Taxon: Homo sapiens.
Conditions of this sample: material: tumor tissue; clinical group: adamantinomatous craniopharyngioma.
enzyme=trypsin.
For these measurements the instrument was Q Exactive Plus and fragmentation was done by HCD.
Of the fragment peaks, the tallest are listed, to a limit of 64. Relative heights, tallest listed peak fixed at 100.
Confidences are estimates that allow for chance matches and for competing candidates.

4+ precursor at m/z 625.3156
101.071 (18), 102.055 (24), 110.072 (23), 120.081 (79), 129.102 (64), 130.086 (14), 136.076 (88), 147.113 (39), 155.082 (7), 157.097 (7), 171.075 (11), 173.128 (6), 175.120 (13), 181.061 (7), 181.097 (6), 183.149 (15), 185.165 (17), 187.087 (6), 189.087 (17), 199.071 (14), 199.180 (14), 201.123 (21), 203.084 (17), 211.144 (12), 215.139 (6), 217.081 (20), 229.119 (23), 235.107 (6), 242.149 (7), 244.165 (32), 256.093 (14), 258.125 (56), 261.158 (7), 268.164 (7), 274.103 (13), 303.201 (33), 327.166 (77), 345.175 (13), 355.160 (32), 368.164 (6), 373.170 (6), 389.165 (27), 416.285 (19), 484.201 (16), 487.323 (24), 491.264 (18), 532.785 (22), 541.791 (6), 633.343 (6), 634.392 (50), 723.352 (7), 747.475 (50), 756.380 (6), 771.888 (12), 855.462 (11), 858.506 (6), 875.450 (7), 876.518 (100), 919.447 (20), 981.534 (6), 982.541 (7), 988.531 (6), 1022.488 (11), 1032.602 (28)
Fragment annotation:
101.07: Q immonium
102.06: E immonium
110.07: H immonium
120.08: F immonium
129.10: y1-H2O
130.09: y1-NH3
136.08: Y immonium
147.11: y1
244.17: y2
268.16: b4++
491.26: b8++
532.79: b9-H2O++
541.79: b9++
981.53: b8
982.54: b8 isotope
Proposed peptides:
1. RLHQLAFDTYQEFEEAYIPK (tentative)
Precursor neutral mass: 2497.233 Da